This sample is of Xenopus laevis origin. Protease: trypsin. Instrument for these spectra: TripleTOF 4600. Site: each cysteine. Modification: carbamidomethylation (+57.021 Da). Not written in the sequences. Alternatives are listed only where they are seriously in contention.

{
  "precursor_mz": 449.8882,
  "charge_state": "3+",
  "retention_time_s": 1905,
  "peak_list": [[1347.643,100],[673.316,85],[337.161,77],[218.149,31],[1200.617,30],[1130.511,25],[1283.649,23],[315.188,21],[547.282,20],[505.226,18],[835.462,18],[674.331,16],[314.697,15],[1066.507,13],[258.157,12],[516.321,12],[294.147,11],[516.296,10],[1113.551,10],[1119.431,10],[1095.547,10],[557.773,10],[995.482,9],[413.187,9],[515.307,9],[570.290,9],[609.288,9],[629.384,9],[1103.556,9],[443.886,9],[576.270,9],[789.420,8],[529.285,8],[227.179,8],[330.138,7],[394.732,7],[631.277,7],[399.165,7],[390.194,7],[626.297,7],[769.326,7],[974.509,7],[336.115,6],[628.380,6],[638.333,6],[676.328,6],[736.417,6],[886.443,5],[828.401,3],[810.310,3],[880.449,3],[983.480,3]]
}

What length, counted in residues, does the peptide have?
It contains 12 residues.

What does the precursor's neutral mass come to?
Neutral mass = 3 × (m/z − 1.00728) = 1346.643 Da.

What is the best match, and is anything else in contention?
* M[Oxidation]PEGEIKVDDAK	0.99

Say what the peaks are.
218.149 y2, 547.282 y5, 394.732 y7^2+, 974.509 y9, 1103.556 y10, 1200.617 y11, 1130.511 b10, 609.288 b6-CH4SO, 1066.507 b10-CH4SO, 443.886 prec-H2O^3+, 674.331 prec^2+

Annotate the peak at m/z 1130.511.
m/z 1130.511 is labelled b10, which refers to the first 10 residues (MPEGEIKVDD), charge 1+.

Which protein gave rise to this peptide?
NADH dehydrogenase [ubiquinone] iron-sulfur protein 2, mitochondrial (ndufs2.S, Q32NR8), residues 347 to 358 (other genes whose proteins hold it: 2).